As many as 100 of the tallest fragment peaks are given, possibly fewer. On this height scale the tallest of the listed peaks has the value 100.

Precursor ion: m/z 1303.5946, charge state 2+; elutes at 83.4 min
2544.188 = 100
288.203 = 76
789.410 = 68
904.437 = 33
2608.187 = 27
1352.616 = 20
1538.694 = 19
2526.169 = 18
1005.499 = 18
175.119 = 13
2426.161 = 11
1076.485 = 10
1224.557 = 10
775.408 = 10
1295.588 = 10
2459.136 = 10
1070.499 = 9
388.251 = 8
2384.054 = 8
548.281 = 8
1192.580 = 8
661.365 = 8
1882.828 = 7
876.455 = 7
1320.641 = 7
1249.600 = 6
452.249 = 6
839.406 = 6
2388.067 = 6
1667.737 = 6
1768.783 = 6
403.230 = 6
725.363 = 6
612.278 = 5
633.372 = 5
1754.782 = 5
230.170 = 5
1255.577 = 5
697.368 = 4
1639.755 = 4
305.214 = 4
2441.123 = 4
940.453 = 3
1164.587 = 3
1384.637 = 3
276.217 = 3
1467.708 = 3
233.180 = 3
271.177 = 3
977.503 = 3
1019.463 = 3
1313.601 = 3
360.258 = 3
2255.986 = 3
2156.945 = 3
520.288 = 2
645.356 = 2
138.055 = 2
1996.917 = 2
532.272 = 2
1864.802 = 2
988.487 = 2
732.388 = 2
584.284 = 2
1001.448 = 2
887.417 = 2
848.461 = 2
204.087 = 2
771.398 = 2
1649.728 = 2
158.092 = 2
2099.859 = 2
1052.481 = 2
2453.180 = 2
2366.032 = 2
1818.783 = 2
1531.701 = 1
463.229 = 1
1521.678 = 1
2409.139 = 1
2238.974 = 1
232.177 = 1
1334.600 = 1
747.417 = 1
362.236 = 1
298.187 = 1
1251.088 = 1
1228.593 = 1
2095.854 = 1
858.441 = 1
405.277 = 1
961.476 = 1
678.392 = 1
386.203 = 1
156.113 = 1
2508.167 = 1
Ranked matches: {"[TMTpro]-M[Oxidation]C[Carbamidomethyl]INTEWGAFGDDGSLEDIR": "99%"}
Elemental formula: C104[13C]7H169N27[15N]2O39S2; Theoretical neutral mass: 2605.1749 Da; Precursor mass error: -0.1 ppm; Bonds covered: 16 of 19; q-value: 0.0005; Source protein: Hexokinase-1 (Hk1, P05708); Position in protein: 255-274; Measured neutral mass: 2605.175 Da; Order not shown by the fragments: E6-W7, G8-F10
Explained peaks: 158.09 y1-NH3, 175.12 y1, 271.18 y2-NH3, 288.20 y2, 305.21 tag ion, 386.20 y3-NH3, 403.23 y3, 452.25 b1, 532.27 y4, 548.28 b2-CH4SO, 584.28 a2, 612.28 b2, 645.36 y5, 661.37 b3-CH4SO, 697.37 a3, 725.36 b3, 732.39 y6, 771.40 y7-H2O, 775.41 b4-CH4SO, 789.41 y7, 839.41 b4, 876.46 b5-CH4SO, 887.42 y8-NH3, 904.44 y8, 940.45 b5, 1001.45 y9-H2O, 1005.50 b6-CH4SO, 1019.46 y9, 1076.49 y10, 1255.58 b7, 1864.80 y17-NH3

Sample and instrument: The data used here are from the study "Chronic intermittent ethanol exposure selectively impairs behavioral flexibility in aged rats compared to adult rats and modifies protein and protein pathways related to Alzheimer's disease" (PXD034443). Species of origin: Rattus norvegicus. The sample: material: hippocampus; time: aged (70 weeks old at start); tmt mix: ethanol gavage and water gavage rats; fraction: 14. Digestion of the proteins employed trypsin. Acquisition instrument: Q Exactive HF.